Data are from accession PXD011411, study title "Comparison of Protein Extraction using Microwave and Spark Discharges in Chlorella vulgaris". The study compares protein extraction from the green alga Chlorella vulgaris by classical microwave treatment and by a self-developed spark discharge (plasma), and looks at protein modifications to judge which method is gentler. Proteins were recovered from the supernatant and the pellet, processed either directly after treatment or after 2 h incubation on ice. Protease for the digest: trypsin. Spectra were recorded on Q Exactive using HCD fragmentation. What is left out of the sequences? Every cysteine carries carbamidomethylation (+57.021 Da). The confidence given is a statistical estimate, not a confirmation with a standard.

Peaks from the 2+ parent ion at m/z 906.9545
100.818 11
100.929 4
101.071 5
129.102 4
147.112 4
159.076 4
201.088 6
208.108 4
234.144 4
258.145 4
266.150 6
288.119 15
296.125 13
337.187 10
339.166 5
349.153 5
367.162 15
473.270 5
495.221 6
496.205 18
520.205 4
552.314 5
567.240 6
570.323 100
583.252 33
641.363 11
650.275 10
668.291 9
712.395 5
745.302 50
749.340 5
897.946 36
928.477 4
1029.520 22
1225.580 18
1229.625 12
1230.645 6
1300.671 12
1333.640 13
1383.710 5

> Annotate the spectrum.
147.112: y1 +K; 234.144: y2 +S; 473.270: y5 +PAA; 570.323: y6 +P; 641.363: y7 +A; 712.395: y8 +A; 928.477: y10 +TD; 1029.520: y11 +T; 1229.625: y13 +TV; 1300.671: y14 +A; 129.102: y1-H2O; 552.314: y6-H2O; 208.108: b2-H2O; 296.125: b3-NH3; 367.162: b4-NH3; 495.221: b5-H2O; 496.205: b5-NH3; 567.240: b6-NH3; 668.291: b7-NH3; 101.071: a1; 897.946: precursor-H2O++; 159.076: internal SA; 201.088: internal AE; 266.150: internal APP; 288.119: internal SAE; 337.187: internal AAPP

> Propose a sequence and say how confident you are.
  QPSAEATVTTDAAPPAASK (very strong, 99%)

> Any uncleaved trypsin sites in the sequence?
None present.

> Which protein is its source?
isoamylase (D9Q98_001187, A0A9D4TZE6), residues 66 to 84.

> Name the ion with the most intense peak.
m/z 570.323 represents y6, namely the last 6 residues (PPAASK), charge 1+.

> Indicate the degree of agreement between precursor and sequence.
The calculated m/z comes out at 906.9523, for an error of +2.4 ppm.